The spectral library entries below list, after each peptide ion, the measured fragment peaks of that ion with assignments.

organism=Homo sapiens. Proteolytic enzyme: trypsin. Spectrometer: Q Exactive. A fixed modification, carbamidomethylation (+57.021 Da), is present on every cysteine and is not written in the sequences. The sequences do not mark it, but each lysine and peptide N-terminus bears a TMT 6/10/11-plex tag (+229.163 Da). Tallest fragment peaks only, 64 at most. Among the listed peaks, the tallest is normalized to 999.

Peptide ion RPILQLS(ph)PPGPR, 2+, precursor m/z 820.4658
110.071 138
112.087 67 imm R-NH3
115.086 45
120.081 48
167.081 61
173.149 51
175.119 74 y1
183.149 46 int(PI-CO)
211.144 48 int(PI)
212.139 77
230.170 277 intact tag
248.180 107
255.144 89 y2-NH3
269.160 40
272.171 48 y2
341.250 91
344.249 622
366.213 87
367.197 47
369.244 148
376.275 40
386.270 332 b1
409.219 115 y4-NH3
419.278 62
426.245 68 y4
433.296 73
452.283 44 int(PILQ)
463.265 119
505.287 75
506.271 138 y5-NH3
510.331 85 b7-H3PO4^2+
523.298 781 y5
532.365 47
536.346 82
544.859 348
558.857 131 b8-H3PO4^2+
568.414 57 a3
575.292 74
579.380 104 b3-NH3
635.894 59 b10-H3PO4^2+
692.464 96 b4-NH3
705.402 58 y7-H3PO4
709.490 72 b4
741.461 44
750.466 42
762.469 48
762.962 489
771.475 999 precursor-H3PO4^2+
780.480 416
809.555 62 a5
837.549 131 b5
922.637 175 a6
933.606 38 b6-NH3
946.545 44 y9-H3PO4
950.633 47 b6
1002.627 69
1019.654 351 b7-H3PO4
1037.663 53
1139.652 44
1156.681 621 y11-H3PO4
1174.690 154
1367.791 38
1369.796 43
1370.797 92
Certainty: 0.99

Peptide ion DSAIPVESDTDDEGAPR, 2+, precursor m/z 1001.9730
110.071 47
110.193 56
115.086 84
136.061 153
140.081 79
146.584 46
158.092 90 y1-NH3
169.133 115 int(PV-CO)
175.119 342 y1
185.944 46
197.128 88 int(PV)
216.097 49
230.170 260 intact tag
241.081 67
242.117 49
255.145 474 y2-NH3
272.171 118 y2
274.187 107
288.203 73
297.538 60
301.397 50
302.098 62 int(DEG)
330.059 64
343.207 72 y3
345.197 289 b1
346.993 49
400.230 253 y4
404.233 195 a2
414.168 51
432.228 514 b2
457.263 57
473.257 63
475.271 359 a3
478.769 59
485.257 96 b3-H2O
503.266 999 b3
503.301 68
511.266 69 y5-H2O
529.272 423 y5
588.356 191 a4
611.927 59
616.350 419 b4
644.299 264 y6
749.303 60
843.473 105
860.374 193 y8
861.268 58
1062.426 65 y10
1063.445 75
1387.599 153 y13
1388.604 248 y13 isotope
1613.580 58
1655.693 68
1707.797 69
Certainty: 0.99